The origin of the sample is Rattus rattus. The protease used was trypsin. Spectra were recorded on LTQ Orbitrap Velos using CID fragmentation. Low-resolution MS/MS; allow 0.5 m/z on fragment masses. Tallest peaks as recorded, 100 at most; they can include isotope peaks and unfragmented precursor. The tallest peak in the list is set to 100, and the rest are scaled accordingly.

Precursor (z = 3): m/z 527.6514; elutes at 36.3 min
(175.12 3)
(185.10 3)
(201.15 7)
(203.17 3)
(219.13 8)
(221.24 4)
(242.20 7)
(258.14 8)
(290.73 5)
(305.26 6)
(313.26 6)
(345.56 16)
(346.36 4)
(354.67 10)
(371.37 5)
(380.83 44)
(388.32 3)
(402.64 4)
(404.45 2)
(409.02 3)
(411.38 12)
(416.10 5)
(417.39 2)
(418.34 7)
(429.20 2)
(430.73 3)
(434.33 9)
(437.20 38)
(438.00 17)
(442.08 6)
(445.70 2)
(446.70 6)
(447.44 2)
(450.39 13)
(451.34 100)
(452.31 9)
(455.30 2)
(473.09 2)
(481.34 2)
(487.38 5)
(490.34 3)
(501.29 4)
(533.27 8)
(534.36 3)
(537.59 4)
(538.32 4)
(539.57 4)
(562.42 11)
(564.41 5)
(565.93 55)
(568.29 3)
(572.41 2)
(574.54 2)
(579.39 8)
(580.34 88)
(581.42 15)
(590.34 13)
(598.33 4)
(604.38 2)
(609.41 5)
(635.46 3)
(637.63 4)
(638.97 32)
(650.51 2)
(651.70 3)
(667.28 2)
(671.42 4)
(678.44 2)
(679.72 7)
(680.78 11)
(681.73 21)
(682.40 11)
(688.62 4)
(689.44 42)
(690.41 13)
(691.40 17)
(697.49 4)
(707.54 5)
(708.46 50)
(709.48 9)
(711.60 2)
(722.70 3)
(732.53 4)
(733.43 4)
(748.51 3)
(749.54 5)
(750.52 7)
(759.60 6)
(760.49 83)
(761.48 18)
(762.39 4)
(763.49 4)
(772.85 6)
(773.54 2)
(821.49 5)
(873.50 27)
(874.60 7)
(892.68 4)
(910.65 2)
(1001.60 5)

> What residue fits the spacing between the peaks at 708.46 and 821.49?
The separation is 113.03, consistent with leucine or isoleucine (L/I) at residue mass 113.08.

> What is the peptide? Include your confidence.
[iTRAQ8plex]-EVGVALQEK[iTRAQ8plex] (prob. 99%)

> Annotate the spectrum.
451.34	y1
580.34	y2
708.46	y3
354.67	y3²⁺
821.49	y4
411.38	y4²⁺
533.27	b2
590.34	b3
689.44	b4
345.56	b4²⁺
760.49	b5
380.83	b5²⁺
873.50	b6
437.20	b6²⁺
1001.60	b7
565.93	b8²⁺
691.40	y3-NH3
434.33	b1 or y1-NH3
562.42	a3 or y2-H2O
452.31	y1 isotope
534.36	b2 isotope
581.42	y2 isotope
709.48	y3 isotope
761.48	b5 isotope
874.60	b6 isotope

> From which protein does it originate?
Aldo-keto reductase family 1 member B1 (Akr1b1, P07943, Rattus norvegicus), residues 54 to 62 (not unique: other genes encoding it, 2).

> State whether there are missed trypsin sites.
No, none.

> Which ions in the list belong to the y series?
y1, y2, y3 and y4.